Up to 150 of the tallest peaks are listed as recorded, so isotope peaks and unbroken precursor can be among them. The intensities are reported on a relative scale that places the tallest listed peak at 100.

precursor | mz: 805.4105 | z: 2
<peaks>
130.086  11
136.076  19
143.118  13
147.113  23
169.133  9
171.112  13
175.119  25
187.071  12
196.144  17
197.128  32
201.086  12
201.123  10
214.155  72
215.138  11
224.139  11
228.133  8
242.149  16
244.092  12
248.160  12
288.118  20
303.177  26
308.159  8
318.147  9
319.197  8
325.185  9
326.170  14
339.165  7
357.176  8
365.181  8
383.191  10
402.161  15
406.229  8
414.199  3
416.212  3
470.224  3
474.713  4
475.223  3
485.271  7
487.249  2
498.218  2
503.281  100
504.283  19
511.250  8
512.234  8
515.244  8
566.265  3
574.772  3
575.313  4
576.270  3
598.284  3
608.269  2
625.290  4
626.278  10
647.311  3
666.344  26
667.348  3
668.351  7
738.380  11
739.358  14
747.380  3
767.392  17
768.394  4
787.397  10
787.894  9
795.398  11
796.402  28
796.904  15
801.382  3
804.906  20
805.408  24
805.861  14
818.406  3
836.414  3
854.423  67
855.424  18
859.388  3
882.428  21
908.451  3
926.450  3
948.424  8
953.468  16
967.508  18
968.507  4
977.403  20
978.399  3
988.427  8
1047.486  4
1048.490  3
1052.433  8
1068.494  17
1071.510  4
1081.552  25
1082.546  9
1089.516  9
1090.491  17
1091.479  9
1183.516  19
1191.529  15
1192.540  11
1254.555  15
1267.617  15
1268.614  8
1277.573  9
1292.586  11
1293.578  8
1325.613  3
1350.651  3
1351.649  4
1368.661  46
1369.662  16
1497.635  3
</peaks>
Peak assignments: 130.09 is y1-NH3, 136.08 is imm Y, 147.11 is y1, 187.07 is GE internal, 197.13 is IT-H2O internal, 201.12 is IS internal, 214.16 is a2, 215.14 is IT internal, 224.14 is b2-H2O, 228.13 is NI internal, 242.15 is b2, 244.09 is EN internal, 248.16 is y2, 288.12 is TGE internal, 319.20 is y3, 325.19 is b3-H2O, 326.17 is b3-NH3, 339.17 is ENI-H2O internal, 357.18 is ENI internal, 383.19 is b4-NH3, 402.16 is TGEN internal, 406.23 is y4, 414.20 is GENI internal, 416.21 is NIST internal, 485.27 is y5-H2O, 503.28 is y5, 504.28 is y5 M+1, 511.25 is b5-H2O, 512.23 is b5-NH3, 625.29 is b6-H2O, 626.28 is b6-NH3, 666.34 is y6, 667.35 is y6 M+1, 738.38 is b7-H2O, 739.36 is b7-NH3, 767.39 is y7, 768.39 is y7 M+1, 796.40 is precursor-H2O++, 796.90 is precursor-H2O++ M+1, 805.41 is precursor++, 836.41 is y8-H2O, 854.42 is y8, 855.42 is y8 M+1, 926.45 is b9-H2O, 967.51 is y9, 968.51 is y9 M+1, 1081.55 is y10, 1089.52 is b10-H2O, 1267.62 is y12, 1268.61 is y12 M+1, 1350.65 is y13-H2O, 1351.65 is y13-H2O M+1, 1368.66 is y13, 1369.66 is y13 M+1
Best candidate: QITGENISTYPSATK, firm, 99%
Mods: none
Calculated monoisotopic mass: 1608.7995 Da
Precursor error: +4.3 ppm
Matched intensity: 64%
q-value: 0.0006
Neutral mass: 1608.806 Da
Order not shown by the fragments: Q1-I2, G4-E5

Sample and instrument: The sample: organism: Homo sapiens (ancient); material: dental calculus; extract: demineralized, SP3 protein extraction. The protein sample was treated with trypsin for digestion. Analysis was carried out on Q Exactive.